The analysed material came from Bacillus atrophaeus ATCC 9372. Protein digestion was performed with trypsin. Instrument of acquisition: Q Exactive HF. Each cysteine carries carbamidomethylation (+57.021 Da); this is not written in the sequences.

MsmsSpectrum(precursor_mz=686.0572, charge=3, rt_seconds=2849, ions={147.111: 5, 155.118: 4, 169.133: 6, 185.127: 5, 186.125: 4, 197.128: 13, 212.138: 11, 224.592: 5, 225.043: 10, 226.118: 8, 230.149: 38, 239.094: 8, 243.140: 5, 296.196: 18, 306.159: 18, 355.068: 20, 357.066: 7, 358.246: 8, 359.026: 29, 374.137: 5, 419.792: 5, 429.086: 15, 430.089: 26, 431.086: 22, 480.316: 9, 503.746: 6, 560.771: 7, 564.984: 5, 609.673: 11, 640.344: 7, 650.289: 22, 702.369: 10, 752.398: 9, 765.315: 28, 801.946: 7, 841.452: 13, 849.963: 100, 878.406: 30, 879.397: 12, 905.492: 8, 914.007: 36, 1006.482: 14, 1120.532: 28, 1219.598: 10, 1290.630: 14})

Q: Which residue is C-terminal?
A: R, that is, arginine.

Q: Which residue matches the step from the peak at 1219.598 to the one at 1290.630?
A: The difference is 71.032, which corresponds to alanine (A), residue mass 71.037.

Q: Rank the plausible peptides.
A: TKKPVVLAVNKLDNTEMR
Assignment confidence: confident, 99%

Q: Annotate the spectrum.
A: 169.13 = internal PV-CO, 185.13 = internal LA, 197.13 = internal PV, 212.14 = b(2)-H2O, 230.15 = b(2), 296.20 = internal PVV, 306.16 = y(2), 358.25 = b(3), 480.32 = internal PVVLA, 503.75 = y(8)++, 560.77 = y(9)++, 609.67 = y(16)+++, 650.29 = y(5), 702.37 = y(12)++, 765.32 = y(6), 841.45 = y(15)-NH3++, 849.96 = y(15)++, 878.41 = y(7), 905.49 = y(16)-NH3++, 914.01 = y(16)++, 1006.48 = y(8), 1120.53 = y(9), 1219.60 = y(10), 1290.63 = y(11)